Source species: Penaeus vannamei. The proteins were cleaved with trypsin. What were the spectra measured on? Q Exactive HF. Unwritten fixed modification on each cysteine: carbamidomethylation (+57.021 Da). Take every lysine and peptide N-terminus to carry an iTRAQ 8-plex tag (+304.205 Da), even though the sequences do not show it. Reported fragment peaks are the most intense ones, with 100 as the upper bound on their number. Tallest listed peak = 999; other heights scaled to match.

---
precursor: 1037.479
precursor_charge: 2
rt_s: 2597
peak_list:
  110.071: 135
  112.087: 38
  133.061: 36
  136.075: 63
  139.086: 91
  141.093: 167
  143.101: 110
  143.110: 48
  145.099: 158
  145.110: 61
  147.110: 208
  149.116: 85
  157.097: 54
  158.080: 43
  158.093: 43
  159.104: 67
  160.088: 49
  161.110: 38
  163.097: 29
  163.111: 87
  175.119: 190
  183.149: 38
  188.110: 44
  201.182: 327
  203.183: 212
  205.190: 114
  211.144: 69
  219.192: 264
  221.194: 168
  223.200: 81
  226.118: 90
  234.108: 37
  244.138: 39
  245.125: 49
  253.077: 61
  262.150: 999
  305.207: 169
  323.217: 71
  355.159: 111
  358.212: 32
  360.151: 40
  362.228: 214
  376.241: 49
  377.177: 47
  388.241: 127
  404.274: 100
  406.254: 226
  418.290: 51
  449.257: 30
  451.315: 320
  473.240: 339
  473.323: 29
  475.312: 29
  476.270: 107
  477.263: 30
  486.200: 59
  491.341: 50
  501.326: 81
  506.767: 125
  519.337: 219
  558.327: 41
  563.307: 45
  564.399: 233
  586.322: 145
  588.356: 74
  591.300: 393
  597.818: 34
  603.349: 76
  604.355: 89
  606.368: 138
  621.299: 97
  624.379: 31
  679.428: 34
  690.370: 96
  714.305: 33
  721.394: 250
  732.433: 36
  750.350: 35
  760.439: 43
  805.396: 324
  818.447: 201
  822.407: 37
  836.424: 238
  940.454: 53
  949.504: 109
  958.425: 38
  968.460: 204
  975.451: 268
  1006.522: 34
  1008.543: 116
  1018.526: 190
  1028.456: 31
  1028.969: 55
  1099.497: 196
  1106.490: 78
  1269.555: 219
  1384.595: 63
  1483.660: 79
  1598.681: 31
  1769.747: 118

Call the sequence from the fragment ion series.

Precursor record: m/z 1037.479 | charge 2+ | neutral mass 2072.943 Da.

The y series is read from the C-terminus and starts from water plus a proton (19.018):
y1 175.119: +156.101 = R
y2 262.150: +87.031 = S
y3 377.177: +115.027 = D
y5 621.299: +244.122 = perhaps F + P, or L/I + M (order unknown)
y6 750.350: +129.051 = E
y8 975.451: +225.101 = perhaps P + Q (order unknown)
y9 1106.490: +131.039 = M
y10 1269.555: +163.065 = Y
y11 1384.595: +115.040 = D
y12 1483.660: +99.065 = V
y13 1598.681: +115.021 = D
Intact peptide (MH+) less the final y ion: 475.27 = perhaps G + N, after taking off the terminal +304.21 (order unknown)

For the b series, read from the N-terminus and start from a proton (1.007):
b1 362.228: +361.221 = G with the terminal +304.21
b2 476.270: +114.042 = N
b3 591.300: +115.030 = D
b4 690.370: +99.070 = V
b5 805.396: +115.026 = D
b6 968.460: +163.064 = Y
b7 1099.497: +131.037 = M

What the steps support is GNDVDYM<225.101>E<244.122>DSR; they leave the rest open.

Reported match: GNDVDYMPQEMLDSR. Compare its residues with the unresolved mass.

225.101 Da is PQ, whose residues add up to 225.111.
244.122 Da is ML, whose residues add up to 244.125.
The whole peptide comes to 2072.945 Da, against 2072.943 measured.

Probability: 99%
Assigned peaks: y1+ at 175.119 | y2+ at 262.150 | y3+ at 377.177 | y5+ at 621.299 | y6+ at 750.350 | y8+ at 975.451 | y9+ at 1106.490 | y10+ at 1269.555 | y11+ at 1384.595 | y12+ at 1483.660 | y13+ at 1598.681 | b1+ at 362.228 | b2+ at 476.270 | b3+ at 591.300 | b4+ at 690.370 | b5+ at 805.396 | b6+ at 968.460 | b7+ at 1099.497 | y1-NH3+ at 158.093 | y2-H2O+ at 244.138 | y2-NH3+ at 245.125 | y3-NH3+ at 360.151 | y4-NH3+ at 473.240 | y8-NH3+ at 958.425 | a3+ at 563.307 | p-NH3++ at 1028.969 | PQE internal at 355.159 | MPQE internal at 486.200 | PQEMLD internal at 714.305 | immonium R-NH3 at 112.087 | immonium Y at 136.075